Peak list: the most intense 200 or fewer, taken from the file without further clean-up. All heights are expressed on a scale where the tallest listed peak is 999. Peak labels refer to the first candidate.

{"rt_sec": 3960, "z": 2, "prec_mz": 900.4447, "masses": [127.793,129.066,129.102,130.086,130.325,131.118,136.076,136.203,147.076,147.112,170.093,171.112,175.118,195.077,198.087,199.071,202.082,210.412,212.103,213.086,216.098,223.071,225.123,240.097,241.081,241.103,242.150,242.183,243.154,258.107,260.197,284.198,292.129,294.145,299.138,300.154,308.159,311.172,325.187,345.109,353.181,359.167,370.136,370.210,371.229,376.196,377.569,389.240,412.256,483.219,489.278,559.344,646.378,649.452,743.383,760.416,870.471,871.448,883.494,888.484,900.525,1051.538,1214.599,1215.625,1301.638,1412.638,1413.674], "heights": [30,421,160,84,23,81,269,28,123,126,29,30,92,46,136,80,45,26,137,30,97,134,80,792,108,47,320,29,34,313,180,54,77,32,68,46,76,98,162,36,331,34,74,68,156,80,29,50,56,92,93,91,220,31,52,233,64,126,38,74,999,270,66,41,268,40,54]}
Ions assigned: 147.112 = y1 | 260.197 = y2 | 389.240 = y3 | 559.344 = y5 | 646.378 = y6 | 760.416 = y7 | 888.484 = y8 | 1051.538 = y9 | 1214.599 = y10 | 1301.638 = y11 | 258.107 = b2 | 129.102 = y1-H2O | 130.086 = y1-NH3 | 371.229 = y3-H2O | 743.383 = y7-NH3 | 870.471 = y8-H2O | 871.448 = y8-NH3 | 240.097 = b2-H2O | 241.081 = b2-NH3 | 353.181 = b3-H2O | 171.112 = internal-GL | 198.087 = internal-QS-H2O | 202.082 = internal-NS | 216.098 = internal-QS | 242.150 = internal-QL | 292.129 = internal-YQ | 300.154 = internal-GLE | 370.210 = internal-QLQ | 136.076 = Imm-Y | 241.103 = b2-H2O 13C | 243.154 = internal-QL 13C
Rank 1: EQLQSYYQNSGLELK 0.99
Mods: none | Formula: C79H122N20O28 | Explained intensity: 58% | Bonds covered: 11 of 14 | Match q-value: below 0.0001 | Protein: Transcriptional regulator, Spx/MgsR family protein (BG04_1994, A0A0B6AK15) | Position in protein: 41-55 | Species: Priestia megaterium | Order not fixed by the main ion series: E1-Q2, L3-Q4, G11-L12

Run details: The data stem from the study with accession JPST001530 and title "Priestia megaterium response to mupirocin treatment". This one is from Priestia megaterium NBRC 15308 = ATCC 14581. The sample: strain: NBRC 15308 (ATCC 14581). enzyme=trypsin. For these measurements the instrument was Q Exactive.